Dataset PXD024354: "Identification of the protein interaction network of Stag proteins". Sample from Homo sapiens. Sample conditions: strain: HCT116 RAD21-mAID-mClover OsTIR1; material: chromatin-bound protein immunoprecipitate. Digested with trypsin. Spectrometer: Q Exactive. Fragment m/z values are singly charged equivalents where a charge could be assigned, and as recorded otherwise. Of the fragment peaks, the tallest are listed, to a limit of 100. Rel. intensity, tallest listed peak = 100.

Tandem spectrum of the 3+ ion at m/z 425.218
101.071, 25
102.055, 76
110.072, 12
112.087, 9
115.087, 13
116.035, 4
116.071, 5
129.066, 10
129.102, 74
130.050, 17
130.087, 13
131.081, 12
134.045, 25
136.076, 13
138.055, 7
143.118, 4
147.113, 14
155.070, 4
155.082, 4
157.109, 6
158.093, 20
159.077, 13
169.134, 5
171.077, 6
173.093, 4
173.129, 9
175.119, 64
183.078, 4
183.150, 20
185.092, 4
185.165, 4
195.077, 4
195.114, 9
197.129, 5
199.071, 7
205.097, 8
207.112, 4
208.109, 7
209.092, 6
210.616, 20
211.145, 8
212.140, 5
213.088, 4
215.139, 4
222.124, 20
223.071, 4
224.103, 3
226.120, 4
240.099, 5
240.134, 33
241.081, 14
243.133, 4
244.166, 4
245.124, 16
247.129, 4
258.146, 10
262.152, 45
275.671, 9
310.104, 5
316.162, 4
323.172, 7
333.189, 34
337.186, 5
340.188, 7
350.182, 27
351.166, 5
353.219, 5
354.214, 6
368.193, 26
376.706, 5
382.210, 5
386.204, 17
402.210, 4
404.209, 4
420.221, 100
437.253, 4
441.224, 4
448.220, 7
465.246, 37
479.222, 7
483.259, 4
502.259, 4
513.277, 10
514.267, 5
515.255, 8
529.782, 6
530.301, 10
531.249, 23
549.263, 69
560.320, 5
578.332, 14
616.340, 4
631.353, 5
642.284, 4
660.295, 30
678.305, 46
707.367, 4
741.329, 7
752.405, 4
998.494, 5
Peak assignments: 175.119 = y1, 262.152 = y2, 333.189 = y3, 420.221 = y4, 210.616 = y4²⁺, 549.263 = y5, 678.305 = y6, 258.146 = b2, 386.204 = b3, 483.259 = b4, 157.109 = y1-H2O, 158.093 = y1-NH3, 245.124 = y2-NH3, 316.162 = y3-NH3, 402.210 = y4-H2O, 531.249 = y5-H2O, 660.295 = y6-H2O, 998.494 = y9-H2O, 240.134 = b2-H2O, 368.193 = b3-H2O, 185.092 = b3-NH3²⁺, 465.246 = b4-H2O, 578.332 = b5-H2O, 707.367 = b6-H2O, 102.055 = a1, 131.081 = internal SA-CO, 159.077 = internal SA, 183.150 = internal PL-CO, 211.145 = internal PL, 215.139 = internal LE-CO, 226.120 = internal QP, 243.133 = internal LE, 340.188 = internal PLE, 354.214 = internal KQP, 101.071 = immonium Q, 112.087 = immonium R-NH3
Call: EKQPLEESASR, probability 0.99
Modified residues: none; Calculated monoisotopic mass: 1272.6310 Da; Explained intensity: 61%; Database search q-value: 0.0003; Protein: rRNA methyltransferase 3, mitochondrial (MRM3, Q9HC36); Residues: 72-82; Precursor neutral mass: 1272.632 Da; Residues whose order the peaks leave open: E1-K2